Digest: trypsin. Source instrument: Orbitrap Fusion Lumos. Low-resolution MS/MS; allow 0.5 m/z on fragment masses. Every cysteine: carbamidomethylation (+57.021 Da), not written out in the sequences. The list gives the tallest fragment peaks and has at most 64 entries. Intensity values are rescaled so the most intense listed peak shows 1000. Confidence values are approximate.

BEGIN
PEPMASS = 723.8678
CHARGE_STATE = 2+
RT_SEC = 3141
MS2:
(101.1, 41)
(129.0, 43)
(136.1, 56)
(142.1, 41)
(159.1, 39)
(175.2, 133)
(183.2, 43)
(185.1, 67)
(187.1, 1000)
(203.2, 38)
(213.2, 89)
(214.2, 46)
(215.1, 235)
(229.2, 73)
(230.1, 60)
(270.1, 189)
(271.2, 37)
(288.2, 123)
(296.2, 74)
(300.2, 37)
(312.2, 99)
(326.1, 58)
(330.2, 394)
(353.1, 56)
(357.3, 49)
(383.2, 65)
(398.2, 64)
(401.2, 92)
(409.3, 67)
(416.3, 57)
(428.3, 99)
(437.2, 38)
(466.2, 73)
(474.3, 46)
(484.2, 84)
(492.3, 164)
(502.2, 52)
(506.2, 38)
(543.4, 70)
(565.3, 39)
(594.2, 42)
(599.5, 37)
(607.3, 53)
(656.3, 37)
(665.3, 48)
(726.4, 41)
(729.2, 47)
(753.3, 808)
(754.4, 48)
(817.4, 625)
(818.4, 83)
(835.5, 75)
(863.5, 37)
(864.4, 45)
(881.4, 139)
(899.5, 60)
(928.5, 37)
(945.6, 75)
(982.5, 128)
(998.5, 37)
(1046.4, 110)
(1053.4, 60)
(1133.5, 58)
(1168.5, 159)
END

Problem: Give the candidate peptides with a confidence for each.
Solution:
1) TIDATQPLDAVM(+15.99)R [99%]

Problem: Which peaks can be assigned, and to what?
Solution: a2 187.1 | y7 817.4 | b3 330.2 | b2 215.1 | y4 492.3 | y1 175.2 | y9 1046.4 | b3-H2O 312.2 | b4 401.2 | b5-H2O 484.2 | y7 M+1 818.4 | y8 945.6 | y7²⁺ 409.3 | b4-H2O 383.2 | y5 607.3 | b5 502.2 | y8-NH3 928.5 | a10 998.5

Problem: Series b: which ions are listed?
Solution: b2, b3, b4 and b5.